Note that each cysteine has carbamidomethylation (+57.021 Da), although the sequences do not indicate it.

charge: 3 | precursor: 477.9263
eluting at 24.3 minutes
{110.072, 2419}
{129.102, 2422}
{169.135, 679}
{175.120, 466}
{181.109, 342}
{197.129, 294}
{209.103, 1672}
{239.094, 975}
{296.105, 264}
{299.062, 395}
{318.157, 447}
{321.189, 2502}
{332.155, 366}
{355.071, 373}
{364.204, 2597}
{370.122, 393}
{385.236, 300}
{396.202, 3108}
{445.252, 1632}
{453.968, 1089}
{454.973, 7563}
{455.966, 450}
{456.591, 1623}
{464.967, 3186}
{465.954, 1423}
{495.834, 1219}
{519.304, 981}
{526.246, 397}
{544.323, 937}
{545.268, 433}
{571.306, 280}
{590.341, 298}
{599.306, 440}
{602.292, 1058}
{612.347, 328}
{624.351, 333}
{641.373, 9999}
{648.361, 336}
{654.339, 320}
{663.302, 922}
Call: HAM(+15.99)LGHKPVGVNR
Estimated confidence: high, 99%
Alternatives: none in contention
Mods: oxidation on M3
Formula: C61H102N22O16S
Mass error: +0.4 ppm
Intensity explained: 52%
Cleavages seen: 7 of 12
Observed mass: 1430.757 Da
Residues the ladder does not order: H1-A2, M3-G5, G10-N12
Peaks accounted for: imm(H) = 110.072, int. PV-CO = 169.135, y1 = 175.120, a2 = 181.109, int. PV = 197.129, b2 = 209.103, y6++ = 321.189, b6++ = 332.155, y7++ = 385.236, b7++ = 396.202, y4 = 445.252, precursor-CH4SO+++ = 456.591, b5 = 526.246, y5 = 544.323, b6-CH4SO = 599.306, y11++ = 612.347, y6-NH3 = 624.351, y6 = 641.373, b6 = 663.302

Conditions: Species: Homo sapiens. Frag. method: HCD.